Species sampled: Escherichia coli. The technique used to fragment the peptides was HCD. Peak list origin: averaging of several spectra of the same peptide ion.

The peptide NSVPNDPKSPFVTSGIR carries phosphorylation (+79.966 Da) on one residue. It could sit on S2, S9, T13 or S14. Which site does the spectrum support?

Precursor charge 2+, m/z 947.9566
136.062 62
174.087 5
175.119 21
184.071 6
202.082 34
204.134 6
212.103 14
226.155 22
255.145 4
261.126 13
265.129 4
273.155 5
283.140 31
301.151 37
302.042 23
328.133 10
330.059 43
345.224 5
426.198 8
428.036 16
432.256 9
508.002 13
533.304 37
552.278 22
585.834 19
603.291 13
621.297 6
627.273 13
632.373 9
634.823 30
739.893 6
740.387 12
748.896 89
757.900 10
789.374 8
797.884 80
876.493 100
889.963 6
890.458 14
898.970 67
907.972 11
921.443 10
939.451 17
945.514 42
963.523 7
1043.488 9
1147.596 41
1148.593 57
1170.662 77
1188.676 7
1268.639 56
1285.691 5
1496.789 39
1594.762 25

NSVPNDPKS(+79.97)PFVTSGIR, with S9 as the site. For y5 at 533.304, y6 at 632.373 and y8 at 876.493, S9 gives a match and placement on T13 gives none. With the modification on S9 there is a fit to y4 at 432.256, y5 at 533.304 and y8 at 876.493; with it on S14 there is not. ion(s): b3 at 301.151, y14++ at 797.884 and y11 at 1268.639 | fits: S9 | does not fit: S2.

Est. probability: 99%
Matched peaks: y1 (175.119), y3 (345.224), y4 (432.256), y5 (533.304), y6 (632.373), y8 (876.493), y9 (1043.488), y11 (1268.639), y11++ (634.823), y14 (1594.762), y14++ (797.884), b2 (202.082), b3 (301.151), b6 (627.273), y9-H3PO4 (945.514), y11-H3PO4 (1170.662), y11-H3PO4++ (585.834), y12-H3PO4 (1285.691), y14-H3PO4 (1496.789), y14-H3PO4++ (748.896), y14-NH3++ (789.374), b2-H2O (184.071), b3-H2O (283.140), b9-H3PO4 (921.443), a2 (174.087), a3 (273.155), parent-H3PO4++ (898.970), parent-NH3++ (939.451), PN internal (212.103), PK internal (226.155), VPND internal (426.198), PNDPK internal (552.278)